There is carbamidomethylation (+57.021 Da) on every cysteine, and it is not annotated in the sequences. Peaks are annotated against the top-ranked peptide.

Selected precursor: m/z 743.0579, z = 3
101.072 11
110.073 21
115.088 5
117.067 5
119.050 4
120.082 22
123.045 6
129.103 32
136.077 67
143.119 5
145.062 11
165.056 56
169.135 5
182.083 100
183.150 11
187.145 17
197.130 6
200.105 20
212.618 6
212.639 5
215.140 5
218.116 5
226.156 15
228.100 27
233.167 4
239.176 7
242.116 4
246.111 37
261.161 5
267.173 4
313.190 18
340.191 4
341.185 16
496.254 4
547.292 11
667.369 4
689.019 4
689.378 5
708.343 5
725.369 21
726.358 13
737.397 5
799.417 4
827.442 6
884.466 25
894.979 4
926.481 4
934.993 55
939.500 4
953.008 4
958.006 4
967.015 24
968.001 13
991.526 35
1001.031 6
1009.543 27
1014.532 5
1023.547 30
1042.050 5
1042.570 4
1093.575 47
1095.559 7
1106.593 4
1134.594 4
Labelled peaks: y1 = 182.083, y10 = 1093.575, y10 2+ = 547.292, y15 2+ = 827.442, y16 2+ = 884.466, y17 2+ = 934.993, y18 2+ = 991.526, y19 2+ = 1042.050, b2 = 145.062, b3 = 246.111, b11 = 1134.594, b17 2+ = 894.979, b19 2+ = 967.015, b20 2+ = 1023.547, y17-NH3 2+ = 926.481, b3-H2O = 228.100, b4-H2O = 341.185, b19-H2O 2+ = 958.006, b20-H2O 2+ = 1014.532, a2 = 117.067, a3 = 218.116, int. TL-CO = 187.145, int. TL-H2O = 197.130, int. TL = 215.140, Imm-Q = 101.072, Imm-F = 120.082, Imm-Y = 136.077
ID: SGTLTNGVRTFPSVRQSSGLY
How sure: highly likely
Alternative assignments: none in contention
Modifications: none; Theoretical neutral mass: 2226.1393 Da; Precursor error: +5.6 ppm; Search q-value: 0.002; Observed mass: 2226.152 Da; Cleavage: one end was not made by the enzyme; Residues the ladder does not order: S1-G2, G7-F11, P12-S17, S18-G19

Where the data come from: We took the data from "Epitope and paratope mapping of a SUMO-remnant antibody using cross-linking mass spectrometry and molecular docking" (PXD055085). Source organism: Oryctolagus sp. 'Rabbit_OD'. Recorded for this sample: material: purified SUMO-remnant antibody; treatment: cross-linked with NQTGG peptide (DSS). Proteolytic enzyme: chymotrypsin.